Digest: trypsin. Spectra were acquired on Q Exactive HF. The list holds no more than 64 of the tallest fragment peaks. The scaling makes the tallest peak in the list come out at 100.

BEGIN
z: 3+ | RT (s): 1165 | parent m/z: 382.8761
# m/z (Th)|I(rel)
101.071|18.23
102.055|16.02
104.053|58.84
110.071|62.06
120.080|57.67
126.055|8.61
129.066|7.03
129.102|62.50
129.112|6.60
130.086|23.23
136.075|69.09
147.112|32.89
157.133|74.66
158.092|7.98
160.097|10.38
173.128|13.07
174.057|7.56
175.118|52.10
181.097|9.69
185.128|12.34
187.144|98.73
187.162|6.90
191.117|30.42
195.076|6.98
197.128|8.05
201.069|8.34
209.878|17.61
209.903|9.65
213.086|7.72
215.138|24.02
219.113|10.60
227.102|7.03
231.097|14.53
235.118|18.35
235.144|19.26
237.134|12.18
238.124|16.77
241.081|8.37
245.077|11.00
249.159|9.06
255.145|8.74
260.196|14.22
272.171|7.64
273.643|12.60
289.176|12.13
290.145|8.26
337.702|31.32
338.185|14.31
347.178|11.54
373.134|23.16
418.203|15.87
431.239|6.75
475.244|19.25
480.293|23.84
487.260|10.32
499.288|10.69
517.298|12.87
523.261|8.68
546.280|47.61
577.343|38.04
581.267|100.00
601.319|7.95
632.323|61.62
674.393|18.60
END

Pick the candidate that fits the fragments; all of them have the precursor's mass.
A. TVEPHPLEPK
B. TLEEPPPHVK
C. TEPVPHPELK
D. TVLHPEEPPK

B, which is TLEEPPPHVK.

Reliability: very strong
Marked peaks: y1 at 147.112, y4 at 480.293, y5 at 577.343, y5^2 at 289.176, y6 at 674.393, y6^2 at 337.702, b2 at 215.138, y1-18 at 129.102, y1-17 at 130.086, b2-18 at 197.128, a2 at 187.144, internal PPHV at 431.239, E immonium at 102.055, H immonium at 110.071